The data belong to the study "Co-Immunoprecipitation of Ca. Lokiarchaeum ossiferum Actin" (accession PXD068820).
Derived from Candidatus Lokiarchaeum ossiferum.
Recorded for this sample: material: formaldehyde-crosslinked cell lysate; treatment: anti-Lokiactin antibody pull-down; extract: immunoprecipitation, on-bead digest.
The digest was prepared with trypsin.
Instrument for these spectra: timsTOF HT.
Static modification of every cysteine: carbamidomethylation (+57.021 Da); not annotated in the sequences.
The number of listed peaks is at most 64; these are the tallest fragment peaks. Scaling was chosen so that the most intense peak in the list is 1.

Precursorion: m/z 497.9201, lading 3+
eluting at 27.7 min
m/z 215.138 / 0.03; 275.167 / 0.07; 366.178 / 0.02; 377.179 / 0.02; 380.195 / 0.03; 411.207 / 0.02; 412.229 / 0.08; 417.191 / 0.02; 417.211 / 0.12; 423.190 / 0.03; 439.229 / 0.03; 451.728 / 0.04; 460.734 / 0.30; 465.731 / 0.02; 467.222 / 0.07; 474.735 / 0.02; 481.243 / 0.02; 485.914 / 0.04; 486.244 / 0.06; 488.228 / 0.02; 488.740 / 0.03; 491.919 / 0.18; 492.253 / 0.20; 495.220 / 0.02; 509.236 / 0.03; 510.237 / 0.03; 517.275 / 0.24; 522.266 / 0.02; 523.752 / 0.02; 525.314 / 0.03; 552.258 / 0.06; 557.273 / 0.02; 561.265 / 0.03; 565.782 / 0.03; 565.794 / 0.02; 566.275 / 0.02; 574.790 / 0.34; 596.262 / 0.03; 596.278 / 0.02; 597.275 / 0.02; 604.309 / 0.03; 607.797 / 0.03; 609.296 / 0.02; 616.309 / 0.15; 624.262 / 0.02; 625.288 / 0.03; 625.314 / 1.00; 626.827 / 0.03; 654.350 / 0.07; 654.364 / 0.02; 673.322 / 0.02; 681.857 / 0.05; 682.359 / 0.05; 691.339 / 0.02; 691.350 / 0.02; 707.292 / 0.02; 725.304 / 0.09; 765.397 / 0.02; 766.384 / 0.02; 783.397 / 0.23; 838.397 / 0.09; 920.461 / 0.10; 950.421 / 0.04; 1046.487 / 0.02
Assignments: 215.138 -> a2, 275.167 -> y3, 366.178 -> int. DLH, 380.195 -> int. LHE, 412.229 -> y4, 417.211 -> y11^3, 451.728 -> y8-H2O^2, 460.734 -> y8^2, 467.222 -> int. TDLH, 491.919 -> precursor-H2O^3, 492.253 -> precursor-NH3^3, 495.220 -> int. DLHE, 509.236 -> int. LHEE, 517.275 -> y9^2, 525.314 -> y5, 565.782 -> y10-H2O^2, 566.275 -> y10-NH3^2, 574.790 -> y10^2, 609.296 -> b10^2, 616.309 -> y11-H2O^2, 625.314 -> y11^2, 654.350 -> y6, 673.322 -> b12^2, 681.857 -> y12^2, 682.359 -> y12^2 isotope, 691.339 -> b6-H2O, 765.397 -> y7-H2O, 766.384 -> y7-NH3, 783.397 -> y7, 838.397 -> b7, 920.461 -> y8
Candidate: EITDLHEEIHAGK, 0.99
Modified residues: none
Chemical formula: C64H102N18O23
Theoretical neutral mass: 1490.7365 Da
Precursor mass error: +1.3 ppm
Intensity explained: 80%
Backbone bonds with an ion: 11 of 12
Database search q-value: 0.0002
From protein: Uncharacterized protein (NEF87_004051, A0ABY6HWK5)
Protein's organism: Candidatus Lokiarchaeum
Residues the ladder does not order: A11-G12